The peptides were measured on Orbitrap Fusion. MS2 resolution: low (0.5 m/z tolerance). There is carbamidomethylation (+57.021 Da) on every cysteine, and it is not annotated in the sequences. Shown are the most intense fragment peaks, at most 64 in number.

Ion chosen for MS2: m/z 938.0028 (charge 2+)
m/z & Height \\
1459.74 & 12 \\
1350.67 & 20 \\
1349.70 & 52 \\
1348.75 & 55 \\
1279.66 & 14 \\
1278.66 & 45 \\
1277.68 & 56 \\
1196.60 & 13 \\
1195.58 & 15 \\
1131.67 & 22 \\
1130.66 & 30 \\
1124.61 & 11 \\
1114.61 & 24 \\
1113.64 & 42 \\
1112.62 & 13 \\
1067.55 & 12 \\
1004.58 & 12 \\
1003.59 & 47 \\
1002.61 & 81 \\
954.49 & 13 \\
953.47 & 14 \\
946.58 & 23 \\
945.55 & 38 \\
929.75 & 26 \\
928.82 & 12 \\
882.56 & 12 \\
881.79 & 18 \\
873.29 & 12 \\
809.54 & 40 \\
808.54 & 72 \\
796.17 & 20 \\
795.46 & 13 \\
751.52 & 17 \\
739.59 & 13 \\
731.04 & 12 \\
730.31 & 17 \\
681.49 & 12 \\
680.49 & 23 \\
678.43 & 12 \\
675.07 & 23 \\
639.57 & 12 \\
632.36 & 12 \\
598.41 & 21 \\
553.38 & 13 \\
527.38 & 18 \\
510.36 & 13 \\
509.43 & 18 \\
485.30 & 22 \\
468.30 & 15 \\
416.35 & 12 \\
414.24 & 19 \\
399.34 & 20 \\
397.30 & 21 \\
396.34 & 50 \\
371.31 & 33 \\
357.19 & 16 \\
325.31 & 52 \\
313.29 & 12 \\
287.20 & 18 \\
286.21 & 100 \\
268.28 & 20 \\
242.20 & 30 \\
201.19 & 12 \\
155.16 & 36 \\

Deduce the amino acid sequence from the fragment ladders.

The precursor at m/z 938.0028, charge 2+, has a neutral mass of 1873.991 Da.

y fragments, read from the C-terminus, starting with one water and one proton (19.018):
y? 155.16: +136.14 = a gap, left open
y? 268.28: +113.12 = L/I
y? 325.31: +57.03 = G
y? 396.34: +71.03 = A
y? 509.43: +113.09 = L/I
y? 680.49: +171.06 = a gap that may be G + N (this step gives no order)
y? 751.52: +71.03 = A
y? 808.54: +57.02 = G
y? 945.55: +137.01 = H
y? 1002.61: +57.06 = G
y? 1130.66: +128.05 = K/Q
y? 1277.68: +147.02 = F
y? 1348.75: +71.07 = A
Between the last y ion and the whole peptide (MH+): 526.25 = a gap, left open

b ions in order from the N-terminus, measured from a proton (1.007):
b? 286.21: +285.20 = a gap that may be E + R, or V + W (this step gives no order)
b? 399.34: +113.13 = L/I
b? 527.38: +128.04 = K/Q
b? 598.41: +71.03 = A
b? 1067.55: +469.14 = a gap, left open
b? 1124.61: +57.06 = G
b? 1195.58: +70.97 = A

The steps fix [gap 285.20]L(K/Q)AF(K/Q)GHGA[gap 171.06]LAGL[gap 136.14], where a mass stands for residues that they leave open. Any L could be I.

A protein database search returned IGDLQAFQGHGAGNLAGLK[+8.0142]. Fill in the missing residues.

IGD accounts for the 285.20 gap (calc. 285.132).
GN accounts for the 171.06 gap (calc. 171.064).
K[+8.0142] accounts for the 136.14 gap (calc. 136.109).
The peptide's calculated mass is 1873.989 Da.

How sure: confident, 99%
Peak identities: y1 +K[+8.0142] at 155.16 | y2 +L at 268.28 | y3 +G at 325.31 | y4 +A at 396.34 | y5 +L at 509.43 | y7 +GN at 680.49 | y8 +A at 751.52 | y9 +G at 808.54 | y10 +H at 945.55 | y11 +G at 1002.61 | y12 +Q at 1130.66 | y13 +F at 1277.68 | y13 2+ at 639.57 | y14 +A at 1348.75 | y18 2+ at 881.79 | b3 +IGD at 286.21 | b4 +L at 399.34 | b5 +Q at 527.38 | b6 +A at 598.41 | b10 at 1067.55 | b11 +G at 1124.61 | b12 +A at 1195.58 | y12-H2O at 1112.62 | y12-NH3 at 1113.64 | a4 at 371.31 | y14 2+ or b14-H2O 2+ at 675.07 | y16 2+ or b17-H2O 2+ at 795.46 | y7 iso1 at 681.49 | y9 iso1 at 809.54 | y10 iso1 at 946.58 | y11 iso1 at 1003.59 | y12-NH3 iso1 at 1114.61 | y12 iso1 at 1131.67 | b12 iso1 at 1196.60 | y13 iso1 at 1278.66 | y14 iso1 at 1349.70